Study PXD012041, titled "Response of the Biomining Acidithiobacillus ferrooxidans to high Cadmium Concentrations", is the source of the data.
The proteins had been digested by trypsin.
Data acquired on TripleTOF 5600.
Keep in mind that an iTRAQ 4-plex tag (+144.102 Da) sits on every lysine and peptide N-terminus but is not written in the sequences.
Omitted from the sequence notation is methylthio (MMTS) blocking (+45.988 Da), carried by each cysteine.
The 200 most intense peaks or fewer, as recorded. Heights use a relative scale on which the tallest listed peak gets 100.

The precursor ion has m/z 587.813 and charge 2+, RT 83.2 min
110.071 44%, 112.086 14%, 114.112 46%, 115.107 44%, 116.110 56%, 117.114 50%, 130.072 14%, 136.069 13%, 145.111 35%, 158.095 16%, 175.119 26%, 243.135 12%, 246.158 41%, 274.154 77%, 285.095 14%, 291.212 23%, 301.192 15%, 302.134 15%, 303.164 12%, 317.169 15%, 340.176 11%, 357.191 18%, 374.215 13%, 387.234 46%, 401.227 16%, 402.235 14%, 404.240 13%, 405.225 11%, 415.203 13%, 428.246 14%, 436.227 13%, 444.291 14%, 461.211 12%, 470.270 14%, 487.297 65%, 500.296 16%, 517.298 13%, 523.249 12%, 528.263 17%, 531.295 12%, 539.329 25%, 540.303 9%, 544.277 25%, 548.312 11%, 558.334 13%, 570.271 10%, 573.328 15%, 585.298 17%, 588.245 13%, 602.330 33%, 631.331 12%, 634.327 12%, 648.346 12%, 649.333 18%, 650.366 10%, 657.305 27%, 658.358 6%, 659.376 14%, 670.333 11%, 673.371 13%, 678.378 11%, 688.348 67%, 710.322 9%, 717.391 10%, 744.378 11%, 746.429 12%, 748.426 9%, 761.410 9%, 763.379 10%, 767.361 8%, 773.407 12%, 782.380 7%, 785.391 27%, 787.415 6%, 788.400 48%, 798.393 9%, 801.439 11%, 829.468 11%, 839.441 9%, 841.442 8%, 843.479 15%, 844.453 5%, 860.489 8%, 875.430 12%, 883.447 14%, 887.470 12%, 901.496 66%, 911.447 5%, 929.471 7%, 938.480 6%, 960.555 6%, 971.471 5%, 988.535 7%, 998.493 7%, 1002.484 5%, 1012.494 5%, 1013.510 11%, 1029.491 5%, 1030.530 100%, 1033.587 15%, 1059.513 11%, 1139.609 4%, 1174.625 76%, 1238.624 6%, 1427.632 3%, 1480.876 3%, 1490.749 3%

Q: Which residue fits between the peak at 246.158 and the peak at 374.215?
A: gap=128.057; residue=glutamine (Q); residue mass=128.059

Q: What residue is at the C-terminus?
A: Arginine (R).

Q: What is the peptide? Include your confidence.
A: EIWDLQAR (very high)

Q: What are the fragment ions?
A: 112.09 = Imm-R-NH3; 114.11 = reporter ion; 115.11 = reporter ion; 116.11 = reporter ion; 117.11 = reporter ion; 145.11 = tag ion; 158.10 = y1-NH3; 175.12 = y1; 246.16 = y2; 274.15 = b1; 357.19 = y3-NH3; 374.22 = y3; 387.23 = b2; 470.27 = y4-NH3; 487.30 = y4; 573.33 = b3; 585.30 = y5-NH3; 602.33 = y5; 670.33 = b4-H2O; 688.35 = b4; 788.40 = y6; 801.44 = b5; 901.50 = y7; 929.47 = b6

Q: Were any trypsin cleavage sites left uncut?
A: Zero missed sites.

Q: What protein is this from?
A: Poly(A) polymerase I (pcnB, A0A179BM51), residues 376 to 383.